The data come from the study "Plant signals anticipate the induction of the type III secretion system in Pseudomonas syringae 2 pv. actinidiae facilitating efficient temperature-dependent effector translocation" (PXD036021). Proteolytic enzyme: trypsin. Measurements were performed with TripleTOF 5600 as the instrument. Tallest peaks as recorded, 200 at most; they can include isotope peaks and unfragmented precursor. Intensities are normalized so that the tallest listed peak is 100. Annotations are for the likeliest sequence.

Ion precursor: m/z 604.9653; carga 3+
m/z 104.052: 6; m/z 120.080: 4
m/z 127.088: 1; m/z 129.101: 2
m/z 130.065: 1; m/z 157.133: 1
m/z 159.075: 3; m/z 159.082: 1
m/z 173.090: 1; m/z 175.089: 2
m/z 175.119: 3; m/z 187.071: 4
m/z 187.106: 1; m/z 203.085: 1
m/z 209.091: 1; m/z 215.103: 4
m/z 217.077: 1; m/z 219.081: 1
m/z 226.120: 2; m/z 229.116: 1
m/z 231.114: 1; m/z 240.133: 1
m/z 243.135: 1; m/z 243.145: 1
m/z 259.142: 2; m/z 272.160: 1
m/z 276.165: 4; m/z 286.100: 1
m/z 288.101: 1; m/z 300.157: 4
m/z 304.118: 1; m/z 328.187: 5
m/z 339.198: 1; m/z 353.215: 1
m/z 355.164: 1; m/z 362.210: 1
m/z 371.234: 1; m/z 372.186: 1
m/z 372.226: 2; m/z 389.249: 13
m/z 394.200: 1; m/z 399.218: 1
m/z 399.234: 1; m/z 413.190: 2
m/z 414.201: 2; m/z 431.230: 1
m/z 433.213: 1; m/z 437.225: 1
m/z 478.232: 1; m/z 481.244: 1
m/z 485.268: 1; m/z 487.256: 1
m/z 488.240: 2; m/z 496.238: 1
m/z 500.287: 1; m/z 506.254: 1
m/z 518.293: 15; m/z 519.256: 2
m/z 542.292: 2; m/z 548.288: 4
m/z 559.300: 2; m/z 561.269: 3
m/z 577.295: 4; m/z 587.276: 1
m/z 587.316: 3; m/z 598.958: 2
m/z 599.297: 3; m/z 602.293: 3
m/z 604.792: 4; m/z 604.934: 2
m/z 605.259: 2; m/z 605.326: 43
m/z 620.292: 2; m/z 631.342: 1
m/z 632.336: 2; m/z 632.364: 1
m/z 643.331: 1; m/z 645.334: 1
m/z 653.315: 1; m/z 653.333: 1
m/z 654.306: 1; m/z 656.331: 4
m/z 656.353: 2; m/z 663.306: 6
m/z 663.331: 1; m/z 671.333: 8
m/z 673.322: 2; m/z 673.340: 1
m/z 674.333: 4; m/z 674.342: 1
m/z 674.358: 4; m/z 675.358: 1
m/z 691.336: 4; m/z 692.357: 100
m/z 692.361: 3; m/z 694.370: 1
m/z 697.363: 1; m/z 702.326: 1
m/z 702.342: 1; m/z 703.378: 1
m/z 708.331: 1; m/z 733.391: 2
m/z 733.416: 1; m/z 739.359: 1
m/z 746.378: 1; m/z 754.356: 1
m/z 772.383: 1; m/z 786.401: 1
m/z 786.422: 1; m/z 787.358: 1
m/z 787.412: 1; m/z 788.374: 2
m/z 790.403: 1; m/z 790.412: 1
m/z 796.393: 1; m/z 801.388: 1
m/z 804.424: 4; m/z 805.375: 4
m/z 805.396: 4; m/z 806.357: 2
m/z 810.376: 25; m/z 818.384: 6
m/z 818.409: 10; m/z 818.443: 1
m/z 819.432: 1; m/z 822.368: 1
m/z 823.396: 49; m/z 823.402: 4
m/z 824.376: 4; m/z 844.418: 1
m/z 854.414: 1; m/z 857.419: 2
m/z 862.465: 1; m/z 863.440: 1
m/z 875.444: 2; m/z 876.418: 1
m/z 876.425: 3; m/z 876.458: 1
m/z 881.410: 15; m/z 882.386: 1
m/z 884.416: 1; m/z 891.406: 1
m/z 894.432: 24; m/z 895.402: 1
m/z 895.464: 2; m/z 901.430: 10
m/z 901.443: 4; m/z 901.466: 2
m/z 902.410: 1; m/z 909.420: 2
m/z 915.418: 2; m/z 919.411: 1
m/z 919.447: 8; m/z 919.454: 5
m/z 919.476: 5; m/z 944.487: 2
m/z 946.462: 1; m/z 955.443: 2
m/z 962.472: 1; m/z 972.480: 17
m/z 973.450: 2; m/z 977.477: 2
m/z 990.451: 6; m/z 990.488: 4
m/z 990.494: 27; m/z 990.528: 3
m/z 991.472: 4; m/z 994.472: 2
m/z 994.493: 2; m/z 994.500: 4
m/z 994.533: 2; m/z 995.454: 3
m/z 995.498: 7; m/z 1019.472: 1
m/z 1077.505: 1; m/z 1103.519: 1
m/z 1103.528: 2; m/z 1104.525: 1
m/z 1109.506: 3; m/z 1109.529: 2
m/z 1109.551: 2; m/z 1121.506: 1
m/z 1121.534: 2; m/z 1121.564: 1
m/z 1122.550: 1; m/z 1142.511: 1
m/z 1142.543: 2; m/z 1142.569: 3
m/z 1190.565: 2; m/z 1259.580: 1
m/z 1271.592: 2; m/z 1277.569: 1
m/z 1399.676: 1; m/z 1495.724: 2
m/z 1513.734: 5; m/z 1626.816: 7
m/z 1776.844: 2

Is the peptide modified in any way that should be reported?
None.

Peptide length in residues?
16 residues long.

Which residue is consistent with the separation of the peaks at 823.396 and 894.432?
Here the gap is 71.036, a match for alanine (A) with its residue mass of 71.037.

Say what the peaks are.
175.119 = y1; 276.165 = y2; 389.249 = y3; 518.293 = y4; 692.357 = y6; 823.396 = y7; 894.432 = y8; 995.498 = y9; 1142.543 = y10; 1271.592 = y11; 1399.676 = y12; 1513.734 = y13; 1626.816 = y14; 187.071 = b2; 300.157 = b3; 414.201 = b4; 542.292 = b5; 671.333 = b6; 818.409 = b7; 919.454 = b8; 990.488 = b9; 1121.534 = b10; 561.269 = b10^2; 259.142 = y2-NH3; 371.234 = y3-H2O; 372.226 = y3-NH3; 500.287 = y4-H2O; 587.316 = y5-H2O; 674.358 = y6-H2O; 805.396 = y7-H2O; 806.357 = y7-NH3; 876.425 = y8-H2O; 977.477 = y9-H2O; 691.336 = y12-H2O^2; 1495.724 = y13-H2O; 653.333 = b6-H2O; 654.306 = b6-NH3; 801.388 = b7-NH3; 901.443 = b8-H2O; 902.410 = b8-NH3; 972.480 = b9-H2O; 973.450 = b9-NH3; 1103.528 = b10-H2O; 1190.565 = b11-H2O; 1277.569 = b12-H2O; 159.075 = a2; 272.160 = a3; 790.412 = a7; 598.958 = p-H2O^3; 599.297 = p-NH3^3; 173.090 = int. TA; 175.089 = int. AM-CO; 203.085 = int. AM; 219.081 = int. MS; 243.135 = int. EL; 243.145 = int. NK; 372.186 = int. NKE; 485.268 = int. LNKE; 519.256 = int. NKEF; 104.052 = immonium M; 120.080 = immonium F; 675.358 = y6-H2O iso1; 1104.525 = b10-H2O iso1

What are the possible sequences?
{"DALNKEFTAMSSELTR": "99%"}